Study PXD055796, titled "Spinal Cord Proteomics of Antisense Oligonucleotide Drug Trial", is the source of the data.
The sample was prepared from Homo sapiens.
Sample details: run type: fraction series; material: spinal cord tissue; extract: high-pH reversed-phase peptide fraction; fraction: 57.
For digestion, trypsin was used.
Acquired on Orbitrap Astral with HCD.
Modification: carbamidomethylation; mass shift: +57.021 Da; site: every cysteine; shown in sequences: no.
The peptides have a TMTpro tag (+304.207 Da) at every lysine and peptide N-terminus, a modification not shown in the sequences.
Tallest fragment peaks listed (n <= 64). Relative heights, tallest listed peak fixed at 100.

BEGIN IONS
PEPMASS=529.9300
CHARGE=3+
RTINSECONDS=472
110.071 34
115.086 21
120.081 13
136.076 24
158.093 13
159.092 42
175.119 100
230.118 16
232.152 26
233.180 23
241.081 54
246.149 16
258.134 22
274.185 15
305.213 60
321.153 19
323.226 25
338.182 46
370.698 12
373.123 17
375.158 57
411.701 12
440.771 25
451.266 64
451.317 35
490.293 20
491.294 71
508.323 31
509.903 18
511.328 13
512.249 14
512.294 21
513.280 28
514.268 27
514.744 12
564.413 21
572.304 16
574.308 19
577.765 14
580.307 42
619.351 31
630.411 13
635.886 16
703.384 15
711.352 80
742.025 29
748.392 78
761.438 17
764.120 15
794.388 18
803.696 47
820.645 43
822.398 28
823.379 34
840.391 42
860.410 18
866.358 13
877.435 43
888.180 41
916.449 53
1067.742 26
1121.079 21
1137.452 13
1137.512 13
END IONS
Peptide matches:
  WQEEMELYR	99%
PTMs: only the fixed ones; Calculated mass: 1586.7724 Da; Error: -2.6 ppm; Matched intensity: 42%; Cleavages seen: 8 of 8; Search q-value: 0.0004; Organism: Homo sapiens
Labelled peaks:
imm Y 136.076
y1-NH3 158.093
imm W 159.092
y1 175.119
cleaved tag 305.213
y2-NH3 321.153
y2 338.182
y3 451.266
b1 491.294
y4 580.307
b2 619.351
y5 711.352
b3 748.392
p 2+ 794.388
y6 840.391
b4-NH3 860.410
b4 877.435
b6 1137.512